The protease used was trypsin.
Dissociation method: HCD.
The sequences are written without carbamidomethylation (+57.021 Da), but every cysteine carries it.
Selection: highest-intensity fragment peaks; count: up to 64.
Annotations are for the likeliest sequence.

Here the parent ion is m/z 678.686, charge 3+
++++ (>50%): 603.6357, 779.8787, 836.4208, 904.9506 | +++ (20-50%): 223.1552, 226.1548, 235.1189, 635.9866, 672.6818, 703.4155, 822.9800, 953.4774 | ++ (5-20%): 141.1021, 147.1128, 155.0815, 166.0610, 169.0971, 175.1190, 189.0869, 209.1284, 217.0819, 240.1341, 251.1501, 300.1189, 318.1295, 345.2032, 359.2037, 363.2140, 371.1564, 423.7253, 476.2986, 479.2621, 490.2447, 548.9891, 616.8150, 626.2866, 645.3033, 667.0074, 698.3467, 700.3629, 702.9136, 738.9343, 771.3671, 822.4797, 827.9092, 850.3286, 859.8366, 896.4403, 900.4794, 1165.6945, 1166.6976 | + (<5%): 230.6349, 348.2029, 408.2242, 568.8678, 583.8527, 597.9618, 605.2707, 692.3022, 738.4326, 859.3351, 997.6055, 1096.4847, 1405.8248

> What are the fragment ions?
175.1190 is y1 +R, 230.6349 is y3^2 +RE, 359.2037 is y5^2 +KE, 423.7253 is y6^2 +E, 616.8150 is y10^2, 698.3467 is y11^2 +Y, 779.8787 is y12^2 +Y, 836.4208 is y13^2 +I, 904.9506 is y14^2 +H, 603.6357 is y14^3, 953.4774 is y15^2 +P, 635.9866 is y15^3, 226.1548 is b2 +KP, 363.2140 is b3 +H, 476.2986 is b4 +I, 771.3671 is y12-17^2, 827.9092 is y13-17^2, 896.4403 is y14-17^2, 209.1284 is b2-17, 345.2032 is b3-18, 672.6818 is precursor-18^3, 223.1552 is internal HI-28, 235.1189 is internal PH, 251.1501 is internal HI, 348.2029 is internal PHI

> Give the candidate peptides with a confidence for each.
KPHIYYGSLEEKERER
Certainty: 99%